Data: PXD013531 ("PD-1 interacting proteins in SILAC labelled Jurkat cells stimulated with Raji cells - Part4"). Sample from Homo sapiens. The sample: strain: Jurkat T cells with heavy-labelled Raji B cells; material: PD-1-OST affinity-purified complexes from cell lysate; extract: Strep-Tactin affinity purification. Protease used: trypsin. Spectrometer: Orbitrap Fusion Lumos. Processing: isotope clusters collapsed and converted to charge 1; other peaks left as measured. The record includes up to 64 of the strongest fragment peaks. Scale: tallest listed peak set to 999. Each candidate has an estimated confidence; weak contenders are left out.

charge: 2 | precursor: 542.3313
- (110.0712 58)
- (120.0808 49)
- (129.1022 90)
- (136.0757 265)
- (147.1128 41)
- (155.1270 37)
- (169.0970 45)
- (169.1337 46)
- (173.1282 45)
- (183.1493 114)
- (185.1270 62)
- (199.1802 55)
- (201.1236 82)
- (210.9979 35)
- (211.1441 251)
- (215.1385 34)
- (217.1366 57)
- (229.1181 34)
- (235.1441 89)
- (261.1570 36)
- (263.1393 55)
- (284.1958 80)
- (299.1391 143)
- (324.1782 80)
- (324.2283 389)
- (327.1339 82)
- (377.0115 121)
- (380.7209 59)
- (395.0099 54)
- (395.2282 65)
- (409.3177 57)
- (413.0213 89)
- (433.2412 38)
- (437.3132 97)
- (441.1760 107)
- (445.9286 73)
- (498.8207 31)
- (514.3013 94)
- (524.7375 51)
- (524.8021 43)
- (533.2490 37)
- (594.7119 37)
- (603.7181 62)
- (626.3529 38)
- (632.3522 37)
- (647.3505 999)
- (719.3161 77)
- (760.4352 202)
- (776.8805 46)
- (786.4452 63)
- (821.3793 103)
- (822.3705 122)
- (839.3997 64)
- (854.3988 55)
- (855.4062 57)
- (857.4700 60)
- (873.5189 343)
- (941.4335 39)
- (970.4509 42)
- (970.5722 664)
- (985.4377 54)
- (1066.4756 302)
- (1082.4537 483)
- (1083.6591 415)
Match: LPLLPHEVR[Label:13C(6)15N(4)]
Assignment confidence: near certain, 99%
Modified residues: a heavy SILAC label on R9 | Mass error: +0.4 ppm | Intensity explained: 52% | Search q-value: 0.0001 | From protein: ATPase GET3 (GET3, O43681) | Organism: Homo sapiens | Observed mass: 1082.648 Da | Order not shown by the fragments: P5-E7
Fragment annotation:
- y5, 647.3505
- y8, 970.5722
- prec, 1083.6591
- b3, 324.2283
- y7, 873.5189
- b2, 211.1441
- y6, 760.4352
- a2, 183.1493
- b4, 437.3132
- int(EV-CO), 201.1236
- y2, 284.1958
- y5^2+, 324.1782
- y3-H2O, 395.2282
- y1, 185.1270
- y6^2+, 380.7209
- imm(H), 110.0712
- a4, 409.3177
- int(EV), 229.1181